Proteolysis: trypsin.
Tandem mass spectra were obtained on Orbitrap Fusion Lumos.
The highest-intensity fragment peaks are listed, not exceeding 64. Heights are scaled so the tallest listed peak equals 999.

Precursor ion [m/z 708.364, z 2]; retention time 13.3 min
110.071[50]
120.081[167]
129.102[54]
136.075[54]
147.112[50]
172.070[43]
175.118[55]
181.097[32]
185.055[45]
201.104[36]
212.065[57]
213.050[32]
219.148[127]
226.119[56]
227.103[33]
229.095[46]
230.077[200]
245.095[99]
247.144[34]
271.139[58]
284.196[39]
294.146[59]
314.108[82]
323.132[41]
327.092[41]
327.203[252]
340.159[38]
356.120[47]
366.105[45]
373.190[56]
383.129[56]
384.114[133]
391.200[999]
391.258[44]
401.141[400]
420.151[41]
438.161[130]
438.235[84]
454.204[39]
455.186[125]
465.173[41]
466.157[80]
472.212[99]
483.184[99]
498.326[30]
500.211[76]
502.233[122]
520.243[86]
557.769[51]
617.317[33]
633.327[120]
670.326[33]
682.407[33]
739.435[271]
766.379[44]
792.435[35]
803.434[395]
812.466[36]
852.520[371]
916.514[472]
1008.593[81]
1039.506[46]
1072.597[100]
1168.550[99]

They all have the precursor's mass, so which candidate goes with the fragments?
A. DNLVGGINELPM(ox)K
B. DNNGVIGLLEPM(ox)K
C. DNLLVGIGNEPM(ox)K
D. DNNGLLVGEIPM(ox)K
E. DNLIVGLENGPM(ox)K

DNNGVIGLLEPM(ox)K, listed as B. b and y ions matched: 5 for A, 11 for B, 5 for C, 7 for D and 4 for E.

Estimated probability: 99%
Peak identities:
mz,ion
147.112,y1
294.146,y2
391.200,y3
520.243,y4
633.327,y5
803.434,y7
916.514,y8
1072.597,y10
230.077,b2
401.141,b4
500.211,b5
129.102,y1-H2O
327.203,y3-CH4SO
373.190,y3-H2O
502.233,y4-H2O
739.435,y7-CH4SO
852.520,y8-CH4SO
212.065,b2-H2O
213.050,b2-NH3
327.092,b3-NH3
383.129,b4-H2O
384.114,b4-NH3
483.184,b5-NH3
766.379,b8-NH3
472.212,a5
172.070,internal NG
227.103,internal EP
245.095,internal PM(ox)
271.139,internal NGV
284.196,internal IGL